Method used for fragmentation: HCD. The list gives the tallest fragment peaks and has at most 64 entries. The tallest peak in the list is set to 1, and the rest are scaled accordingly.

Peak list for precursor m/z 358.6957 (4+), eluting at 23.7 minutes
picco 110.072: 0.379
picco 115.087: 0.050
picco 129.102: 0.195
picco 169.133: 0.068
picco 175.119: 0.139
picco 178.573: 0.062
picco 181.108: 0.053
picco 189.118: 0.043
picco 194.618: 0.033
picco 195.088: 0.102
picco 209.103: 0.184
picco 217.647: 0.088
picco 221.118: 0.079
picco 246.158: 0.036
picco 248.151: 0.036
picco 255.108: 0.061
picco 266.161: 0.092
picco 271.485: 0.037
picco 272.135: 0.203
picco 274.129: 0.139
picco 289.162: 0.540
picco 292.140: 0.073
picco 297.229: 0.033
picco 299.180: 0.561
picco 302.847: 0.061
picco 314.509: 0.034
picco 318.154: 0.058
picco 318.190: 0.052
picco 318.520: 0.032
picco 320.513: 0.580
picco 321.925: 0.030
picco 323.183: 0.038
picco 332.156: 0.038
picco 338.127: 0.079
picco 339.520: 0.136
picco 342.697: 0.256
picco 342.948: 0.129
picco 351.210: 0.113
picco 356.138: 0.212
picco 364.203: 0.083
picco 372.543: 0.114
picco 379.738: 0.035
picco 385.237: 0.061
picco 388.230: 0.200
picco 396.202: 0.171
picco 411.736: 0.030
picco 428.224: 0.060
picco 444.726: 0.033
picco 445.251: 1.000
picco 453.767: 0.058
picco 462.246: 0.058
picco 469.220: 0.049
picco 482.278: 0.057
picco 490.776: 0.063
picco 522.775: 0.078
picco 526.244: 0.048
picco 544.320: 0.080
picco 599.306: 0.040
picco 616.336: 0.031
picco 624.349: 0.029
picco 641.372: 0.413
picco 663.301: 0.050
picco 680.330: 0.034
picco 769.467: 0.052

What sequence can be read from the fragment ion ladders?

The 4+ precursor at m/z 358.6957 corresponds to a neutral mass of 1430.754 Da.

We read the y series from the C-terminus, starting from water plus a proton (19.018):
y1 175.119: +156.101 = R
y2 289.162: +114.043 = N
y3 388.230: +99.068 = V
y4 445.251: +57.021 = G
y5 544.320: +99.069 = V
y6 641.372: +97.052 = P
y7 769.467: +128.095 = K
Interval from the last y ion to the full peptide (MH+): 662.29 = a stretch that the mass alone does not identify

With a proton (1.007) as the starting point, the b ladder from the N-terminus reads:
b2 209.103: +208.096 = maybe A + H; order not shown
b3 356.138: +147.035 = M(+15.99)
b4 469.220: +113.082 = L/I
b5 526.244: +57.024 = G
b6 663.301: +137.057 = H

Together the steps give (208.096 Da)M[Oxidation]LGHKPVGVNR, with each open stretch written as its mass. L stands for leucine or isoleucine, which have the same mass.

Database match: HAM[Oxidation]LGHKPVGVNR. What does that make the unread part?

The gap of 208.096 is HA, calculated 208.096.
Whole peptide: calculated 1430.756 Da, measured 1430.754.

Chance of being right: 0.99
Peak annotations:
| m/z | ion |
|---|---|
| 110.07 | imm. H |
| 175.12 | y1 |
| 178.57 | b3²⁺ |
| 181.11 | a2 |
| 194.62 | y3²⁺ |
| 195.09 | internal GH |
| 209.10 | b2 |
| 266.16 | internal HK |
| 272.14 | y2-NH3 |
| 289.16 | y2 |
| 292.14 | b3-CH4SO |
| 302.85 | y8³⁺ |
| 323.18 | internal GHK |
| 332.16 | b6²⁺ |
| 338.13 | b3-H2O |
| 342.70 | precursor-CH4SO⁴⁺ |
| 342.95 | precursor-CH4SO⁴⁺ 13C |
| 356.14 | b3 |
| 385.24 | y7²⁺ |
| 388.23 | y3 |
| 396.20 | b7²⁺ |
| 428.22 | y4-NH3 |
| 444.73 | b8²⁺ |
| 445.25 | y4 |
| 453.77 | y8²⁺ |
| 462.25 | b5-CH4SO |
| 469.22 | b4 |
| 482.28 | y9²⁺ |
| 522.78 | b10²⁺ |
| 526.24 | b5 |
| 544.32 | y5 |
| 599.31 | b6-CH4SO |
| 624.35 | y6-NH3 |
| 641.37 | y6 |
| 663.30 | b6 |
| 769.47 | y7 |